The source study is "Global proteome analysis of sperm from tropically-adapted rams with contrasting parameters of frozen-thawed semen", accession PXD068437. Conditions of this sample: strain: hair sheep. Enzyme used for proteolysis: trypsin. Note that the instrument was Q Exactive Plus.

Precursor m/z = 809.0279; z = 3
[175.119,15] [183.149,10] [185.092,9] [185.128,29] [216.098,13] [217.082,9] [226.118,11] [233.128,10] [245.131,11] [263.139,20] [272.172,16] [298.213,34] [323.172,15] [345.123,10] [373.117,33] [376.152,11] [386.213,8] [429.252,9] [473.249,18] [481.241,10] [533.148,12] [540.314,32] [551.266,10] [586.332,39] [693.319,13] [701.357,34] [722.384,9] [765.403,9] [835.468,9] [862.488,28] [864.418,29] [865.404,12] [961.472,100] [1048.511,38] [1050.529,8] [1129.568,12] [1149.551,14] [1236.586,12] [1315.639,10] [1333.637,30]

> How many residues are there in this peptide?
21 residues long.

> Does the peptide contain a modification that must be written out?
Yes, namely carbamidomethylation on C6 and carbamidomethylation on C9.

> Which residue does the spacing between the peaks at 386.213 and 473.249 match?
The gap is 87.036, which matches serine (S), residue mass 87.032.

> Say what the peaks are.
175.12  y1 +R
272.17  y2 +P
386.21  y3 +N
473.25  y4 +S
586.33  y5 +L
701.36  y6 +D
864.42  y7 +Y
961.47  y8 +P
481.24  y8 2+
1048.51  y9 +S
1149.55  y10 +T
1236.59  y11 +S
1333.64  y12 +P
185.13  b2 +AI
298.21  b3 +I
429.25  b4 +M
1315.64  y12-H2O
185.09  int PS
245.13  int IM
345.12  int C[+57.0215]PS
373.12  int C[+57.0215]PD
376.15  int PYD
533.15  int C[+57.0215]PDC[+57.0215]

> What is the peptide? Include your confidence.
AIIMMC[+57.0215]PDC[+57.0215]PSTSPYDLSNPR
Conf.: 0.99

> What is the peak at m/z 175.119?
The peak at m/z 175.119 is the ion y1, which here means the last residue (R), charge 1+.

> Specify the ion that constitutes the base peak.
Assignment for m/z 961.472: y8, i.e. the last 8 residues (PYDLSNPR), charge 1+.